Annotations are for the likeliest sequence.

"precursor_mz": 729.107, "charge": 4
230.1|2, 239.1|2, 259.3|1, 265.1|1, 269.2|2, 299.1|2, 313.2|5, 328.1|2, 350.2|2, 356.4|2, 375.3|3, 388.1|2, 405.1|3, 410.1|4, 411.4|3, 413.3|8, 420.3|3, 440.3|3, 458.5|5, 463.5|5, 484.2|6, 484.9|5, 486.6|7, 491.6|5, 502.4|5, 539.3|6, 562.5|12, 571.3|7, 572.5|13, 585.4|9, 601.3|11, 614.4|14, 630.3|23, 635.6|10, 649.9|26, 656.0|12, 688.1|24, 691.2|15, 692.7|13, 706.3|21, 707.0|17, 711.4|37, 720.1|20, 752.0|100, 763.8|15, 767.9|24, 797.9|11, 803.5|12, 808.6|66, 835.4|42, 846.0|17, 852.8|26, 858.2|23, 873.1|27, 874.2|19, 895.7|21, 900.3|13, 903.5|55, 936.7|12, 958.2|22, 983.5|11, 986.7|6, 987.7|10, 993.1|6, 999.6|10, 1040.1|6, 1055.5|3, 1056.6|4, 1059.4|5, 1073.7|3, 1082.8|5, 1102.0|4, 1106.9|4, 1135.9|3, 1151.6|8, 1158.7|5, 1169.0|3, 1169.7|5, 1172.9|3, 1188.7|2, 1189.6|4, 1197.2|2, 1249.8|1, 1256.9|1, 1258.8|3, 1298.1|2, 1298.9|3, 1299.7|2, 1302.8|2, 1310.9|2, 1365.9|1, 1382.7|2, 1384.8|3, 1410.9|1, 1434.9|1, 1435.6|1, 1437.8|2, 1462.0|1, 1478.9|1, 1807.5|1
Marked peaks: y6++ (375.3); y10++ (630.3); y11++ (688.1); y13++ (752.0); y14++ (808.6); y15++ (873.1); y21+++ (803.5); y22+++ (852.8); y23+++ (895.7); b2 (230.1); b8 (999.6); b9 (1056.6); b10 (1169.7); b10++ (585.4); b11++ (649.9); b12++ (706.3); b20+++ (767.9); y17++ or b17-H2O++ (958.2)
ID: NDEFDR(+10.01)VLGLELGADDYMTK(+8.01)PFSPR(+10.01)
Est. probability: 0.99
Close rivals: none close
Elemental formula: C109[13C]18H193N23[15N]10O42S; Theoretical neutral mass: 2912.4009 Da; Matched intensity: 41%; Backbone bonds with an ion: 12 of 24; Protein match: Alkaline phosphatase synthesis transcriptional regulatory protein (phoP, A0A0H3KGZ9); Residues: 84-108; Neutral mass: 2912.399 Da; Order not shown by the fragments: N1-D2, D5-L8, G13-A14, D16-T19, P21-R25

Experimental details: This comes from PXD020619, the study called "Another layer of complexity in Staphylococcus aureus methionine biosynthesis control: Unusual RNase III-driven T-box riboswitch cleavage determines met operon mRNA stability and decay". Organism(s): Staphylococcus aureus subsp. aureus str. Newman. Conditions of this sample: strain: Newman; material: cells; medium: chemically defined medium without methionine; treatment: methionine addition after methionine deprivation; dose: 10 mM methionine. Protease for the digest: trypsin. MS2 resolution: low (0.5 m/z tolerance).